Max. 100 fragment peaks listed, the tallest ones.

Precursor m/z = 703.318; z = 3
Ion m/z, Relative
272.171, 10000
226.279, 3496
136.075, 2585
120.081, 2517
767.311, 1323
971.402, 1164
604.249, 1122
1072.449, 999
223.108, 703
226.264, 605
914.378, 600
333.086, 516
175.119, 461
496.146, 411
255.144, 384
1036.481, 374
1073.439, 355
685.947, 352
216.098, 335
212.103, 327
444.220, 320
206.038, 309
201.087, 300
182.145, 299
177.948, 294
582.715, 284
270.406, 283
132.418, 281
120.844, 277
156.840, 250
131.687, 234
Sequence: YSVSQIGTAETGFYC[Carbamidomethyl]GDPR
Est. probability: 0.90
Lower-ranked matches: nothing close
PTMs: carbamidomethylation on C15; Formula: C91H134N24O32S; Monoisotopic mass: 2106.9317 Da; Share of listed intensity explained: 75%; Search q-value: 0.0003; Precursor neutral mass: 2106.932 Da; Residues whose order the peaks leave open: Y1-E10, G16-D17
Peak annotations: [(175.12, "y1"), (272.17, "y2"), (444.22, "y4"), (604.25, "y5"), (767.31, "y6"), (914.38, "y7"), (971.40, "y8"), (1072.45, "y9"), (255.14, "y2-NH3"), (223.11, "a2"), (201.09, "internal AE"), (216.10, "internal SQ"), (333.09, "internal C[Carbamidomethyl]GD"), (496.15, "internal YC[Carbamidomethyl]GD"), (120.08, "imm F"), (136.08, "imm Y")]

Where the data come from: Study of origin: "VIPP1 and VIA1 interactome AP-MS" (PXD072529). Species listed for the study: Synechocystis sp. PCC 6803 and Chlamydomonas reinhardtii. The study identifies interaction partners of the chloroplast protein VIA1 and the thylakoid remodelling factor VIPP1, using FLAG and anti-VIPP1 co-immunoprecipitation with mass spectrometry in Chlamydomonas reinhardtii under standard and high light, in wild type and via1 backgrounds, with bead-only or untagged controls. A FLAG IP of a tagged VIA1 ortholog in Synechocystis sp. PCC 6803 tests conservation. Conditions of this sample: extract: co-immunoprecipitation eluate, in-gel trypsin digest. The proteins underwent trypsin digestion. The spectra were recorded with HCD fragmentation.